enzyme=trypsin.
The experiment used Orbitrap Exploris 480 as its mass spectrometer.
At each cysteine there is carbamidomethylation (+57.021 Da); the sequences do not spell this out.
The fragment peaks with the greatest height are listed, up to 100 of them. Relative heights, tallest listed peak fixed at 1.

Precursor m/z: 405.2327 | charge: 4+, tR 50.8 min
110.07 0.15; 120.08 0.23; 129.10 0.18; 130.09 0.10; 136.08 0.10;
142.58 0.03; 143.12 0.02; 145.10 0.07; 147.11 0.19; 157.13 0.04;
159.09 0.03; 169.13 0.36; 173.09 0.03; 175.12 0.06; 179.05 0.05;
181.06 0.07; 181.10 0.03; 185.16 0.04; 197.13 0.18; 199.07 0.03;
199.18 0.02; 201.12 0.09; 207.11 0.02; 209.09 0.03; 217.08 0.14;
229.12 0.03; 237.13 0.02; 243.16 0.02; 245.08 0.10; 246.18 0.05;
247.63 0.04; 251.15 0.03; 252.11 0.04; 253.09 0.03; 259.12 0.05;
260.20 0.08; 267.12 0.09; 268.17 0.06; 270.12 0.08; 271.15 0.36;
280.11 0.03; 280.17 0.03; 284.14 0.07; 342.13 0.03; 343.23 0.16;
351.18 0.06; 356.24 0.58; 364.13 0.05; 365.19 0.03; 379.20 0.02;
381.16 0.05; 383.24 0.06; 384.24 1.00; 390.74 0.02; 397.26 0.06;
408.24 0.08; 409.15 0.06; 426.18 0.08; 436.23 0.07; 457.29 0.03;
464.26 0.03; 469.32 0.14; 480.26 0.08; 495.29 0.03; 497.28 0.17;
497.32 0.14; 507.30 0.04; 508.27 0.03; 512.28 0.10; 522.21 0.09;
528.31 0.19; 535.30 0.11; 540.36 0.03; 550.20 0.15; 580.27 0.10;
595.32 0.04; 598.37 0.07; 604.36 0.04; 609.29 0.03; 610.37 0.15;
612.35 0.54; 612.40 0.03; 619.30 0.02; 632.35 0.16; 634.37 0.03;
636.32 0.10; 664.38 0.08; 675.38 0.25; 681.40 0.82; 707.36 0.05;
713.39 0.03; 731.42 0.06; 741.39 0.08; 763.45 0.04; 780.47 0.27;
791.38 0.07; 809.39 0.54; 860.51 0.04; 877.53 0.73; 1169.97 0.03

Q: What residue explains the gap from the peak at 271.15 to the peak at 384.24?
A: gap=113.09; residue=leucine or isoleucine (L/I); residue mass=113.08

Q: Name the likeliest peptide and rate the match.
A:
1. RNLIDEPVAINHVK - 0.99

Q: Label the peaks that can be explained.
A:
| m/z | ion |
|---|---|
| 147.11 | y(1) |
| 246.18 | y(2) |
| 383.24 | y(3) |
| 497.28 | y(4) |
| 610.37 | y(5) |
| 681.40 | y(6) |
| 780.47 | y(7) |
| 390.74 | y(7)^2 |
| 877.53 | y(8) |
| 271.15 | b(2) |
| 384.24 | b(3) |
| 497.32 | b(4) |
| 612.35 | b(5) |
| 741.39 | b(6) |
| 129.10 | y(1)-H2O |
| 130.09 | y(1)-NH3 |
| 480.26 | y(4)-NH3 |
| 664.38 | y(6)-NH3 |
| 763.45 | y(7)-NH3 |
| 860.51 | y(8)-NH3 |
| 595.32 | b(5)-NH3 |
| 243.16 | a(2) |
| 356.24 | a(3) |
| 469.32 | a(4) |
| 713.39 | a(6) |
| 169.13 | PV-CO internal |
| 197.13 | PV internal |
| 201.12 | ID-CO internal |
| 217.08 | DE-CO internal |
| 229.12 | ID internal |
| 237.13 | HV internal |
| 245.08 | DE internal |
| 252.11 | NH internal |
| 268.17 | PVA internal |
| 342.13 | DEP internal |
| 351.18 | NHV internal |
| 365.19 | INH internal |
| 436.23 | AINH internal |
| 464.26 | INHV internal |
| 632.35 | PVAINH internal |
| 110.07 | immonium H |

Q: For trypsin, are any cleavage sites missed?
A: n = 1; after R1.

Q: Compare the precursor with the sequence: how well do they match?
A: The theoretical m/z is 405.2322, which gives an error of +1.1 ppm.

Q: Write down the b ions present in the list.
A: b2, b3, b4, b5 and b6.

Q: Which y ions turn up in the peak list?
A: y1, y2, y3, y4, y5, y6, y7 and y8.